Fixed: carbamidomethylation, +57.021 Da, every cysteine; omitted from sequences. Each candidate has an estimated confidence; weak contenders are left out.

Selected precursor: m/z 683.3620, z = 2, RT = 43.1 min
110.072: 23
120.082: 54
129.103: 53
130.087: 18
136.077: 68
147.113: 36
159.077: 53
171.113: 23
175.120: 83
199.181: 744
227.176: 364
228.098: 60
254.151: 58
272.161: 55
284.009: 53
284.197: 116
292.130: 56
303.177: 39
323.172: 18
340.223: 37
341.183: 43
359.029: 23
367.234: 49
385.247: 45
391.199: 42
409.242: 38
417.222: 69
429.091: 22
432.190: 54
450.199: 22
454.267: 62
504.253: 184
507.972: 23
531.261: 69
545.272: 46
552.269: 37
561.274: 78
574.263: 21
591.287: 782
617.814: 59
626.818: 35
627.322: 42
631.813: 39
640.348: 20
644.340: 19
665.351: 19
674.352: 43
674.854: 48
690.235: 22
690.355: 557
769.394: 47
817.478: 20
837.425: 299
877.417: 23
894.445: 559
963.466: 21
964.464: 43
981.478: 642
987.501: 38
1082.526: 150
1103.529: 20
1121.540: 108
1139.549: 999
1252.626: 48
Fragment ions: y1 +R at 175.120, y2 +Q at 303.177, y3 +N at 417.222, y4 +S at 504.253, y5 +S at 591.287, y6 +V at 690.355, y7 +F at 837.425, y8 +G at 894.445, y9 +S at 981.478, y10 +T at 1082.526, y11 +G at 1139.549, y12 +L at 1252.626, y12²⁺ at 626.818, b2 +LL at 227.176, b3 +G at 284.197, b4 +T at 385.247, y5-NH3 at 574.263, y8-NH3 at 877.417, y9-H2O at 963.466, y11-H2O at 1121.540, y11-H2O²⁺ at 561.274, y12-H2O²⁺ at 617.814, b4-H2O at 367.234, b5-H2O at 454.267, a2 at 199.181, precursor-H2O²⁺ at 674.352, precursor-NH3²⁺ at 674.854, internal-GT at 159.077, internal-LG at 171.113, internal-LGT-H2O at 254.151, internal-LGT at 272.161, internal-SGF at 292.130, internal-SGFV at 391.199, imm F at 120.082, y12²⁺ M+1 at 627.322
Candidate: LLGTSGFVSSNQR (almost certain)
Modified residues: none | Chemical formula: C58H96N18O20 | Calculated mass: 1364.7048 Da | Mass error: +3.4 ppm | Explained intensity: 86% | Protein match: Protein Smaug homolog 1 (SAMD4A, Q9UPU9) | Position in protein: 613-625 | Order not fixed by the main ion series: none

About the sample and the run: Sample: Homo sapiens. Fragmentation type: HCD.